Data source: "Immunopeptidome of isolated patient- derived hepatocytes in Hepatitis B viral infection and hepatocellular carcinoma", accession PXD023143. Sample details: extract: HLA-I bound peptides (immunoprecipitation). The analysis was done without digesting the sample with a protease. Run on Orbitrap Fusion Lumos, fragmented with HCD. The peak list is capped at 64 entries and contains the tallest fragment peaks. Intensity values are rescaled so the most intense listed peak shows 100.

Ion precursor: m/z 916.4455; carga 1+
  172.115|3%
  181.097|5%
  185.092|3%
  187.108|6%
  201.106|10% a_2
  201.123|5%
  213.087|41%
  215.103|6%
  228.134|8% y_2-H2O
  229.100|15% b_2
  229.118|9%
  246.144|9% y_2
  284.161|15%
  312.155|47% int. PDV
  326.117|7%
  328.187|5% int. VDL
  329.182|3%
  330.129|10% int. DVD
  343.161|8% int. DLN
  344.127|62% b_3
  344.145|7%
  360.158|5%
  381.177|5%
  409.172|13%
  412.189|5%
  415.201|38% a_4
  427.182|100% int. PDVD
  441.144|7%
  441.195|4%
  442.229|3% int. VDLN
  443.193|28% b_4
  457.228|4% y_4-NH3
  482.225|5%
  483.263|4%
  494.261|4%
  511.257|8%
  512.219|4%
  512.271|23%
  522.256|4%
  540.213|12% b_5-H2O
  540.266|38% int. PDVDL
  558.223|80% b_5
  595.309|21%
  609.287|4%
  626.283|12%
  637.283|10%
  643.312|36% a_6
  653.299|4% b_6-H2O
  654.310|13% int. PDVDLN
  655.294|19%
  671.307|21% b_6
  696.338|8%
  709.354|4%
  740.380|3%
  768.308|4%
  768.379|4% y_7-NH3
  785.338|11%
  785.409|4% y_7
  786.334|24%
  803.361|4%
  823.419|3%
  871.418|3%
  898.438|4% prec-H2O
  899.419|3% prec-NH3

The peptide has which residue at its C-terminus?
Leucine or isoleucine (L/I).

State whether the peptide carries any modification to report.
No, none.

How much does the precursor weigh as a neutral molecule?
Computed: 915.438 Da. Method: (m/z − 1.00728) × 1.

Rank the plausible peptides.
MPDVDLNL
Chance of being right: 99%